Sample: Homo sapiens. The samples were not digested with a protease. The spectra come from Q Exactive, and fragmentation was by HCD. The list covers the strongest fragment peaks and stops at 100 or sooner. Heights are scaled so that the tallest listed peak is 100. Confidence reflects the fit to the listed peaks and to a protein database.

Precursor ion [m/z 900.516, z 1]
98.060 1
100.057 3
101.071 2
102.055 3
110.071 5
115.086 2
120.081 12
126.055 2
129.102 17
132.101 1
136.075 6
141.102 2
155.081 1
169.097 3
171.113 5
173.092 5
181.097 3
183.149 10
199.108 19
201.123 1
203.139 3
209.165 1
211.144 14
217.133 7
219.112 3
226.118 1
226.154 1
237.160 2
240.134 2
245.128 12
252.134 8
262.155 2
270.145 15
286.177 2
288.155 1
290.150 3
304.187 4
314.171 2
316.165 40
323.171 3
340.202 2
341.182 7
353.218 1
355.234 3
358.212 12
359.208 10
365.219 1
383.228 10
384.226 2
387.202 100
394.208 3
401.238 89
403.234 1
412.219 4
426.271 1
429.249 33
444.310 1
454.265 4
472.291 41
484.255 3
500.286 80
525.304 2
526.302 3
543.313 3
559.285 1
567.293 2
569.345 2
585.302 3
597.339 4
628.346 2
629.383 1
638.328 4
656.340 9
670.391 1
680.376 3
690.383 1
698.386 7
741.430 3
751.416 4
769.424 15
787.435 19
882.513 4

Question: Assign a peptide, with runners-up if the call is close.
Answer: IPFAAPTAL 99%

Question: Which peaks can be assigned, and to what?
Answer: int. PFAA 387.202 | y4 401.238 | b5 500.286 | a5 472.291 | int. PFA 316.165 | b4 429.249 | int. PT 199.108 | y8 787.435 | b8 769.424 | int. APT 270.145 | b2 211.144 | int. PF 245.128 | b3 358.212 | imm(F) 120.081 | y4-H2O 383.228 | a2 183.149 | int. APT-H2O 252.134 | b7 698.386 | int. AAPT 341.182 | int. PF-CO 217.133 | int. PT-CO 171.113 | int. TA 173.092 | y3 304.187 | y5-H2O 454.265 | parent-H2O 882.513 | b6 597.339 | b8-H2O 751.416 | b7-H2O 680.376 | a8 741.430 | y2 203.139 | int. PT-H2O 181.097 | int. AP 169.097 | y6 543.313 | int. PFAAPT 585.302 | int. FA 219.112 | int. PFAAP 484.255 | int. FAA 290.150 | y6-H2O 525.304 | y3-H2O 286.177 | a6 569.345 | int. AAP 240.134 | int. AP-CO 141.102 | a7 670.391 | y7 690.383 | int. TA-H2O 155.081 | y1 132.101

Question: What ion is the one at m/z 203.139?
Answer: The annotation at m/z 203.139 is y2, which stands for the last 2 residues (AL), charge 1+.